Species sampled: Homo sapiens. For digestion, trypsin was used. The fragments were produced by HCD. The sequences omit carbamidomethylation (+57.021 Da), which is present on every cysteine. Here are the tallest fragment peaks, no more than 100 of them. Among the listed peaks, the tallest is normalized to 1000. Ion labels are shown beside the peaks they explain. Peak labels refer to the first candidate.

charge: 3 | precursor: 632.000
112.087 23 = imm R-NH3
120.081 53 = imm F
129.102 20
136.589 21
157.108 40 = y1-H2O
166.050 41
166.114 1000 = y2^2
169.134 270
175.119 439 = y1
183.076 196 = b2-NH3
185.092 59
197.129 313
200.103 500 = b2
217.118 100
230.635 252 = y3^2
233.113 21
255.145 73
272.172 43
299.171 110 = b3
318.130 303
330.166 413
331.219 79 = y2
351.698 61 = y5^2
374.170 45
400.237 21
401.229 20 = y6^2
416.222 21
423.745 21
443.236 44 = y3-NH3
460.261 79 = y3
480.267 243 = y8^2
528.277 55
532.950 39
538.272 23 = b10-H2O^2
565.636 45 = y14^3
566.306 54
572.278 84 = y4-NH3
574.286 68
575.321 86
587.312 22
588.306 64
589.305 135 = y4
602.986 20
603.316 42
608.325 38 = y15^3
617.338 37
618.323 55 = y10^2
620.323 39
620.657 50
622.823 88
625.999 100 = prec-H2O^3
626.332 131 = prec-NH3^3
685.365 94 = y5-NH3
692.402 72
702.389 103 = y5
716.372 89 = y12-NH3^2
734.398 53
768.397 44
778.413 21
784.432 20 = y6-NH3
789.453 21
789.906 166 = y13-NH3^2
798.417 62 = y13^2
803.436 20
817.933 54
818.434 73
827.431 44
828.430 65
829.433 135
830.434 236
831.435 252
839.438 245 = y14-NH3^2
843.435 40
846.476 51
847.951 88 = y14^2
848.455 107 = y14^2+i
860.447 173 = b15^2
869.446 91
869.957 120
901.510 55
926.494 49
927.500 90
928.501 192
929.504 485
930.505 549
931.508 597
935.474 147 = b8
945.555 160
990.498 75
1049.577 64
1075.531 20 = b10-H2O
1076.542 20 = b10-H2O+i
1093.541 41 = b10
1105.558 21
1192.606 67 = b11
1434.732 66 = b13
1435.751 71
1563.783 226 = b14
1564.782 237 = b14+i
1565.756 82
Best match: AQVFGRFEASVIEERR
ID confidence: 99%
Mods: none; Matched intensity: 47%; Cleavages seen: 11 of 15; Source protein: Sorting nexin-15 (SNX15, Q9NRS6); Position in protein: 82-97; Measured neutral mass: 1892.978 Da
Likely co-fragmented peptide: RLEEFPAFPR (2+), giving 272.17 (y2), 528.28 (b4), 734.40 (y6), 843.44 (b7), 990.50 (b8)